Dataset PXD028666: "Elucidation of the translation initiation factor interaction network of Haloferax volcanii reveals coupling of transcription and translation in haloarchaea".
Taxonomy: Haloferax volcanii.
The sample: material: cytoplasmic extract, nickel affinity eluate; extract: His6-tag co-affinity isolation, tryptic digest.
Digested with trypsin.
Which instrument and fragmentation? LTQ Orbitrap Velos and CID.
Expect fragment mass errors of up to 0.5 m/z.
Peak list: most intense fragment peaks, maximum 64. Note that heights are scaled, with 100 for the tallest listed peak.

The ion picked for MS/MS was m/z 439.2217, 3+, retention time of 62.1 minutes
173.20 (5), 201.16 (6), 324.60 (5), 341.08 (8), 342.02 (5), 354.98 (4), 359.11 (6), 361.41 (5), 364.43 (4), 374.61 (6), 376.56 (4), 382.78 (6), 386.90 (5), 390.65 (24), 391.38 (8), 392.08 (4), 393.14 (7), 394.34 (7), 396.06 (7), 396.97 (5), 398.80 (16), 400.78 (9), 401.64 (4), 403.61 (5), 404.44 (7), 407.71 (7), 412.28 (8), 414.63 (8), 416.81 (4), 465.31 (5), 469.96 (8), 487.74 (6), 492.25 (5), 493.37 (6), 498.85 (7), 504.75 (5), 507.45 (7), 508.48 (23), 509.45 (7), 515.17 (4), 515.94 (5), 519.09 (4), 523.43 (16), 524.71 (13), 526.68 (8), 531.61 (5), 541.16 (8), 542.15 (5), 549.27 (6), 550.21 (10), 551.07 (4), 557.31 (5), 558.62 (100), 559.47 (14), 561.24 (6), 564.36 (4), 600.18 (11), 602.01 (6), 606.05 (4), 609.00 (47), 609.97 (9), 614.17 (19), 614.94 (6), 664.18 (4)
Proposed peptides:
#1 VTADHNGIFWR - 0.75
Measured neutral mass: 1314.643 Da
Peak annotations: 201.16: b2 | 508.48: y3 | 509.45: y3 iso1 | 558.62: y9^2+ | 609.00: y10^2+